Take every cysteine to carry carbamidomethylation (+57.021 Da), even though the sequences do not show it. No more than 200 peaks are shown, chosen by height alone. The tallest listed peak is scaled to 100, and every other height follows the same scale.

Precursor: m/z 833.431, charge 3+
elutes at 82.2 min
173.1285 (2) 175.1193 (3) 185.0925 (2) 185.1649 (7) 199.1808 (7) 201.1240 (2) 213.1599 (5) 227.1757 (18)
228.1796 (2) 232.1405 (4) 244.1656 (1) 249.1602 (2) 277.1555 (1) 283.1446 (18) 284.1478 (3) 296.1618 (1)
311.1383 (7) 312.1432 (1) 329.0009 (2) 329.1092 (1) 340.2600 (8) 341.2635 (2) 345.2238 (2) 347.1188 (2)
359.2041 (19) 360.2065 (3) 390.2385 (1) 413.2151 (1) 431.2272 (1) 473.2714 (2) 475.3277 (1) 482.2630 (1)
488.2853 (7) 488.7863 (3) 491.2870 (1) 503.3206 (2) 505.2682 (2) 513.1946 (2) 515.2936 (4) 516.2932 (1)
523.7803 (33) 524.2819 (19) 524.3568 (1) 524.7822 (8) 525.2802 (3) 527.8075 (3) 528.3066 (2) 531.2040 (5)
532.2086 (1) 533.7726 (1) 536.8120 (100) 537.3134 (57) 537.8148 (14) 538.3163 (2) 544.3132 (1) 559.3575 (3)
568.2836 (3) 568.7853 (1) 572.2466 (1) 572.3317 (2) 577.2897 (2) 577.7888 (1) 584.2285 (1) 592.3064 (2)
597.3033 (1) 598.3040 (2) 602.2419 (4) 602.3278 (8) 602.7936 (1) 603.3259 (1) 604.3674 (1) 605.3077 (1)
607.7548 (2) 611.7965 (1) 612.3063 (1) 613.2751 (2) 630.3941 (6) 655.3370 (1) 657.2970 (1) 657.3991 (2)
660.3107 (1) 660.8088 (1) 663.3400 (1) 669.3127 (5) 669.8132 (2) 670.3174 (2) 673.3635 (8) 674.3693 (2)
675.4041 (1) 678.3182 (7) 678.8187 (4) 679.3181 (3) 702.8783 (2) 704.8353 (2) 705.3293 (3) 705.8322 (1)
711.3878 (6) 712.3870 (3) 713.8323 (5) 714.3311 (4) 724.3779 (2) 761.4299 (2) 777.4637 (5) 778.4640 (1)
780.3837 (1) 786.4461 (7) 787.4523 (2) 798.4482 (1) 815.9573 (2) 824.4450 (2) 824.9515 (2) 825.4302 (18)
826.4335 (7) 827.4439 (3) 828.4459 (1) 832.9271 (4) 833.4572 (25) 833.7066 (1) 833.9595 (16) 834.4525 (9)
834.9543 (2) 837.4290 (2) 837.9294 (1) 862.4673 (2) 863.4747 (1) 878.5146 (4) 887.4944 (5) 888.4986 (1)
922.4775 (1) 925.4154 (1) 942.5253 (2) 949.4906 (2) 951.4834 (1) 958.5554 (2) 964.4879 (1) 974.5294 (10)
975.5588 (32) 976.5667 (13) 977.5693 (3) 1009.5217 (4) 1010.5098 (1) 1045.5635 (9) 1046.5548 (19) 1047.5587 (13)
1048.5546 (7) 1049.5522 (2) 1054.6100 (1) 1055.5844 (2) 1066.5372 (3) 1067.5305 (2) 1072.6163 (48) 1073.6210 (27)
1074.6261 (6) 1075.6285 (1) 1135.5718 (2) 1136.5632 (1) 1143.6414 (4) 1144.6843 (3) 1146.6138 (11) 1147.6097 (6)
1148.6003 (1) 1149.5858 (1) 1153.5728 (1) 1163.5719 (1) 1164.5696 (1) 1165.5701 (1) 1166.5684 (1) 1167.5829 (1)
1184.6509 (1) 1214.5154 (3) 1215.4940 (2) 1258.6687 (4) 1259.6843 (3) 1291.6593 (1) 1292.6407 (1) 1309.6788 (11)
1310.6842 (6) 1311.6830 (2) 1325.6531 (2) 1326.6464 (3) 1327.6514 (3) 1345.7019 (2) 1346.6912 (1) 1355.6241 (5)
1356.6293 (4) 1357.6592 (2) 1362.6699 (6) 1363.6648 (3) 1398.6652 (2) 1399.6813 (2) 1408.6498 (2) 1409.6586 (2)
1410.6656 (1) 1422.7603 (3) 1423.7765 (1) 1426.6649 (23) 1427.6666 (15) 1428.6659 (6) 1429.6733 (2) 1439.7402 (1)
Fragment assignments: 175.1193 -> y1 +R; 232.1405 -> y2 +G; 345.2238 -> y3 +L; 559.3575 -> y5 +TL; 630.3941 -> y6 +A; 777.4637 -> y7 +F; 878.5146 -> y8 +T; 975.5588 -> y9 +P; 488.2853 -> y9++; 1072.6163 -> y10 +P; 536.8120 -> y10++; 1143.6414 -> y11 +A; 572.3317 -> y11++; 1258.6687 -> y12 +D; 1345.7019 -> y13 +S; 673.3635 -> y13++; 837.4290 -> y17++; 213.1599 -> b2 +IV; 598.3040 -> b5 +TM[Oxidation]H; 711.3878 -> b6 +I; 825.4302 -> b7 +N; 413.2151 -> b7++; 922.4775 -> b8 +P; 1009.5217 -> b9 +S; 505.2682 -> b9++; 1066.5372 -> b10 +G; 533.7726 -> b10++; 1153.5728 -> b11 +S; 577.2897 -> b11++; 1355.6241 -> b13 +SD; 678.3182 -> b13++; 1426.6649 -> b14 +A; 713.8323 -> b14++; 1054.6100 -> y10-H2O; 1055.5844 -> y10-NH3; 527.8075 -> y10-H2O++; 780.3837 -> y16-NH3++; 1010.5098 -> y20-H2O++; 761.4299 -> b7-CH4SO; 1135.5718 -> b11-H2O; 568.2836 -> b11-H2O++; 611.7965 -> b12-H2O++; 669.3127 -> b13-H2O++; 1362.6699 -> b14-CH4SO; 1408.6498 -> b14-H2O; 704.8353 -> b14-H2O++; 705.3293 -> b14-NH3++; 185.1649 -> a2; 1398.6652 -> a14; 173.1285 -> int. VT-CO; 185.0925 -> int. PS; 199.1808 -> int. LL-CO; 201.1240 -> int. VT; 227.1757 -> int. LL; 296.1618 -> int. PPT; 347.1188 -> int. GSSD; 531.2040 -> int. PSGSSD; 228.1796 -> int. LL isotope; 488.7863 -> y9++ isotope; 528.3066 -> y10-H2O++ isotope; 532.2086 -> int. PSGSSD isotope; 537.3134 -> y10++ isotope; 537.8148 -> y10++ 2nd isotope; 538.3163 -> y10++ 3rd isotope; 568.7853 -> b11-H2O++ isotope; 577.7888 -> b11++ isotope; 669.8132 -> b13-H2O++ isotope; 670.3174 -> b13-H2O++ 2nd isotope; 678.8187 -> b13++ isotope; 679.3181 -> b13++ 2nd isotope; 705.8322 -> b14-NH3++ isotope; 712.3870 -> b6 isotope; 714.3311 -> b14++ isotope; 778.4640 -> y7 isotope; 826.4335 -> b7 isotope; 827.4439 -> b7 2nd isotope; 828.4459 -> b7 3rd isotope; 837.9294 -> y17++ isotope; 976.5667 -> y9 isotope; 977.5693 -> y9 2nd isotope; 1073.6210 -> y10 isotope; 1074.6261 -> y10 2nd isotope; 1075.6285 -> y10 3rd isotope; 1356.6293 -> b13 isotope; 1363.6648 -> b14-CH4SO isotope; 1409.6586 -> b14-H2O isotope; 1410.6656 -> b14-H2O 2nd isotope; 1427.6666 -> b14 isotope; 1428.6659 -> b14 2nd isotope; 1429.6733 -> b14 3rd isotope
Ranking:
* IVTM[Oxidation]HINPSGSSDAPPTFATLLGR [0.99]
Modified residues: oxidation on M4
Calculated monoisotopic mass: 2497.2635 Da
Matched intensity: 59%
Cleavages seen: 19 of 23
Source protein: Collagen (WBGene00274166, A0A454XYF8)
Residues: 55-78

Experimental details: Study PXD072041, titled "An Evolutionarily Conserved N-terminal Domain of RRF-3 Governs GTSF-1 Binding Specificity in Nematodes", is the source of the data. The study covers Caenorhabditis briggsae and Pristionchus pacificus. The sample: material: whole animals (gravid adults); genotype: wild type; treatment: IgG control (rabbit IgG); time: adult; extract: immunoprecipitation. The protease here was trypsin. The instrument in this experiment was Q Exactive Plus; ions were fragmented by HCD.